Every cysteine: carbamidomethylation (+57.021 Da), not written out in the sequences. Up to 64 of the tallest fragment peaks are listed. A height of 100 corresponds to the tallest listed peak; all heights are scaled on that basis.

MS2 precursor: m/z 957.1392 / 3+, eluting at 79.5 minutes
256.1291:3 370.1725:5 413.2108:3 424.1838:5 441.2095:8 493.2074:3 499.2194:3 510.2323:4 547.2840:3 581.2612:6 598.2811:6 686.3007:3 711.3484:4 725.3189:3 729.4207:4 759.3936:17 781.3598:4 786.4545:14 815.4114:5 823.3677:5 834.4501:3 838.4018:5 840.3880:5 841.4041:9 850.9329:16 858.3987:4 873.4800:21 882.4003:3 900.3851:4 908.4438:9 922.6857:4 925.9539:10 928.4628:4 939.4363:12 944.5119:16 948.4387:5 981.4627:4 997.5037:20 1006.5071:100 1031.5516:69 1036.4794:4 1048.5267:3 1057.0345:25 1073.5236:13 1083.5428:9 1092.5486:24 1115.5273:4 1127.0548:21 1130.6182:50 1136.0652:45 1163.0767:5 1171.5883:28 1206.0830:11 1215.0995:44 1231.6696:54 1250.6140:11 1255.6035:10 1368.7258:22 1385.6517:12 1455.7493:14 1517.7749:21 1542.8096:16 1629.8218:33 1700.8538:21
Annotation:
1006.5071  y21^2
1031.5516  y11
1231.6696  y13
1130.6182  y12
1136.0652  y24^2
1215.0995  y26^2
1629.8218  y17
1171.5883  y25^2
1057.0345  y22^2
1092.5486  y23^2
1368.7258  y14
1700.8538  y18
873.4800  y9
1127.0548  y24-H2O^2
997.5037  y21-H2O^2
850.9329  y18^2
1542.8096  y16
944.5119  y10
1455.7493  y15
786.4545  y8
1250.6140  y27^2
1206.0830  y26-H2O^2
908.4438  y19^2
1083.5428  y23-H2O^2
441.2095  b5
581.2612  b7-H2O
370.1725  b4
815.4114  y17^2
840.3880  b10-H2O
1163.0767  y25-NH3^2
424.1838  b5-NH3
729.4207  y7
858.3987  b10
510.2323  b6-H2O
1048.5267  y22-NH3^2
686.3007  b8
256.1291  b3
Leading candidate: SPANASASATPVDASSSHTVSASGPSSLLGR - 99%
Elemental formula: C117H193N37O47
Precursor error: +3.8 ppm
Share of listed intensity explained: 81%
Bonds covered: 21 of 30
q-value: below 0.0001
Taxon: Toxoplasma gondii
Observed mass: 2868.396 Da

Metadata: Species in the dataset: Homo sapiens and Toxoplasma gondii RH. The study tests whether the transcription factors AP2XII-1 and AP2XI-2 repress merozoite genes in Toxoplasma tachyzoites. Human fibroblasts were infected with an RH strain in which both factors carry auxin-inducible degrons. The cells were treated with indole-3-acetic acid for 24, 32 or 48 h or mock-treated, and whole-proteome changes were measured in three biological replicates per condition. Enzyme: trypsin. Instrument of acquisition: Q Exactive HF.